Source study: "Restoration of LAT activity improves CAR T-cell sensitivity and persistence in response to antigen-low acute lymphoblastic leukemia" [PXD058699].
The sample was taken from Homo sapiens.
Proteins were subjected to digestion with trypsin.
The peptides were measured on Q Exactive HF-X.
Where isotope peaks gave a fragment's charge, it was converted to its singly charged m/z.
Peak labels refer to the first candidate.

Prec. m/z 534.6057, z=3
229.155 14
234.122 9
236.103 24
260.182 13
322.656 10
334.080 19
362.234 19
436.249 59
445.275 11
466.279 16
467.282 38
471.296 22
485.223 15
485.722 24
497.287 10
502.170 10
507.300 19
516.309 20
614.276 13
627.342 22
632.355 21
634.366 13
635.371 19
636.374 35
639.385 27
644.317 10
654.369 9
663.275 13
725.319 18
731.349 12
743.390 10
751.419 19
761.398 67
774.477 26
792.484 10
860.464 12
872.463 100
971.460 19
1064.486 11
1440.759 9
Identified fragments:
ion	m/z
y(3) +PNK(+4)	362.234
y(5) +AT(ph)	614.276
y(8)++ +EVQ	485.722
b(6)	632.355
b(7) +E	761.398
b(8) +V	860.464
y(4)-H3PO4	445.275
y(5)-H3PO4	516.309
y(6)-NH3	725.319
y(8)-H3PO4	872.463
b(7)-H2O	743.390
Possible peptides: {"K(+4)PSVSEEVQAT(ph)PNK(+4)": 0.90}
Mods: a SILAC label on K1, phosphorylation on T11 and a SILAC label on K14 | Calculated mass: 1600.7949 Da | Share of listed intensity explained: 37% | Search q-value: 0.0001 | Protein match: G patch domain-containing protein 8 (GPATCH8, Q9UKJ3) | Taxon: Homo sapiens | Precursor neutral mass: 1600.795 Da